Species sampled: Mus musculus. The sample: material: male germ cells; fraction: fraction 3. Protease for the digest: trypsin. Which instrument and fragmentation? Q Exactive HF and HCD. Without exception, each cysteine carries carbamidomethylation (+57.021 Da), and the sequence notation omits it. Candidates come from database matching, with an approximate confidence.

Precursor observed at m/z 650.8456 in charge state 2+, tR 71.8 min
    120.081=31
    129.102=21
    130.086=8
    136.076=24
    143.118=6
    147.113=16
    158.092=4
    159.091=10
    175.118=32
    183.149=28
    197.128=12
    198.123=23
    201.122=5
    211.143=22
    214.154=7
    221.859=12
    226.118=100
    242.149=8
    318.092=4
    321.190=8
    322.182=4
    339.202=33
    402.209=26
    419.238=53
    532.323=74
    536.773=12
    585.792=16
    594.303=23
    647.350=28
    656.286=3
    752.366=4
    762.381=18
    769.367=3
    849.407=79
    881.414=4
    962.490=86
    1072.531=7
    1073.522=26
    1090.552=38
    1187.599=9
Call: LPQLSDDIPFR
P(correct): 0.99
Chemical formula: C59H93N15O18 | Monoisotopic mass: 1299.6823 Da | Intensity explained: 87% | Cleavages seen: 10 of 10 | Species: Mus musculus | Precursor neutral mass: 1299.677 Da | Residues whose order the peaks leave open: none
Identified fragments: 120.081: imm. F | 158.092: y(1)-NH3 | 175.118: y(1) | 183.149: a(2) | 198.123: internal PQ-CO | 201.122: internal LS | 211.143: b(2) | 214.154: internal QL-CO | 226.118: internal PQ | 242.149: internal QL | 318.092: internal SDD | 321.190: b(3)-H2O | 322.182: y(2) | 339.202: b(3) | 402.209: y(3)-NH3 | 419.238: y(3) | 532.323: y(4) | 536.773: y(9)-H2O^2+ | 585.792: y(10)-NH3^2+ | 594.303: y(10)^2+ | 647.350: y(5) | 656.286: internal PQLSDD | 762.381: y(6) | 769.367: b(7) | 849.407: y(7) | 962.490: y(8) | 1072.531: y(9)-H2O | 1073.522: y(9)-NH3 | 1090.552: y(9) | 1187.599: y(10)